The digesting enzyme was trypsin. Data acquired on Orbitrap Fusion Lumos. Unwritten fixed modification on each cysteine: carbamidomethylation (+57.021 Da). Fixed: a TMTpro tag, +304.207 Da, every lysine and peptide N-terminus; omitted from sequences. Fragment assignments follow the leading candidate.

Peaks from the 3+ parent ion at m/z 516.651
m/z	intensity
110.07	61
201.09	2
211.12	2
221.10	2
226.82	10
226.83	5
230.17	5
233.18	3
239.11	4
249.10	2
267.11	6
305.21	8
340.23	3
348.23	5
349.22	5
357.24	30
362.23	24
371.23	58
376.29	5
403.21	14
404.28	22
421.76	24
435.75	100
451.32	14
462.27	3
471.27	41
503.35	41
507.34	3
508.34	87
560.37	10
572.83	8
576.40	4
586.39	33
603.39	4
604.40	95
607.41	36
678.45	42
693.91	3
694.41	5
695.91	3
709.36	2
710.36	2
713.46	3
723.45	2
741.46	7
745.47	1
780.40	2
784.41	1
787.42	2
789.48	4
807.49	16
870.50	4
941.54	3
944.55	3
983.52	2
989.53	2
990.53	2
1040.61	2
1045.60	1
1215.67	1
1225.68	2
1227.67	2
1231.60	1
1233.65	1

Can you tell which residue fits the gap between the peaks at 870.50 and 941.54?
Subtraction gives 71.04, which matches the residue mass of alanine (A) (71.04).

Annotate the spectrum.
110.07 = immonium H; 201.09 = int(EA); 211.12 = int(TH-CO); 221.10 = int(TH-H2O); 239.11 = int(TH); 249.10 = int(HE-H2O); 267.11 = int(HE); 305.21 = whole tag; 362.23 = b_4-H2O^2; 371.23 = b_4^2; 376.29 = a_1; 404.28 = b_1; 435.75 = b_5^2; 451.32 = y_1; 462.27 = b_6-H2O^2; 471.27 = b_6^2; 503.35 = b_2; 508.34 = y_2; 576.40 = a_3; 586.39 = b_3-H2O; 604.40 = b_3; 607.41 = y_3; 678.45 = y_4; 713.46 = a_4; 723.45 = b_4-H2O; 741.46 = b_4; 789.48 = y_5-H2O; 807.49 = y_5; 870.50 = b_5; 941.54 = b_6; 944.55 = y_6; 1040.61 = b_7; 1045.60 = y_7

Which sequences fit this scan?
VVTHEAVGK
Certainty: high

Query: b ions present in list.
b1, b2, b3, b4, b5, b6 and b7.

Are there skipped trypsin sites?
No.

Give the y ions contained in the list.
y1, y2, y3, y4, y5, y6 and y7.

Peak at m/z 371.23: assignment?
m/z 371.23, ion b_4^2, the first 4 residues (VVTH), charge 2+.